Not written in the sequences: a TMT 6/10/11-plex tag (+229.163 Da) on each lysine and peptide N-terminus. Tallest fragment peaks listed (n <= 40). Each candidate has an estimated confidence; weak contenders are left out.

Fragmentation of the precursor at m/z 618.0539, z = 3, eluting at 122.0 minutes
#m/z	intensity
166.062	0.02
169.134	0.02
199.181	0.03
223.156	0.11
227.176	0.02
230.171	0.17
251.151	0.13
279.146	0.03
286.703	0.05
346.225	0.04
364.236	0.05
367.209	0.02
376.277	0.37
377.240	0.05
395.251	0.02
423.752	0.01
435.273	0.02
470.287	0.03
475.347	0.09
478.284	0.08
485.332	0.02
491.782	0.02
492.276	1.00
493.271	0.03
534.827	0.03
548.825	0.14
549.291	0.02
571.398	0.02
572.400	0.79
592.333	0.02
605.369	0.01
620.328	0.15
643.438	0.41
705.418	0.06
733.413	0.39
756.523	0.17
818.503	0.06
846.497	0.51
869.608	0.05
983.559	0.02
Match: FDGALIHLIAPVK, 99%
PTMs: only the fixed ones; Calculated mass: 1851.1388 Da; Share of listed intensity explained: 74%; Cleavages seen: 11 of 12; Neutral mass: 1851.140 Da; Stretches of unproven order: D2-G3
Fragment ions:
int LI-CO: 199.181
int IH-CO: 223.156
int LI: 227.176
tag ion: 230.171
int IH: 251.151
y3^2+: 286.703
int LIH: 364.236
y1: 376.277
b1: 377.240
int ALIH: 435.273
y2: 475.347
b8^2+: 548.825
b3: 549.291
y3: 572.400
a4: 592.333
b9^2+: 605.369
b4: 620.328
y4: 643.438
a5: 705.418
b5: 733.413
y5: 756.523
a6: 818.503
b6: 846.497
y6: 869.608
b7: 983.559

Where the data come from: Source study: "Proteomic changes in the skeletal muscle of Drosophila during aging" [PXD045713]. This one is from Drosophila melanogaster. Recorded for this sample: run type: fraction series; strain: w1118; material: thorax (skeletal muscle), male; mixed conditions: age 1 week and 8 weeks; fraction: 15. The protein sample was treated with trypsin for digestion. Setup: Orbitrap Fusion, HCD.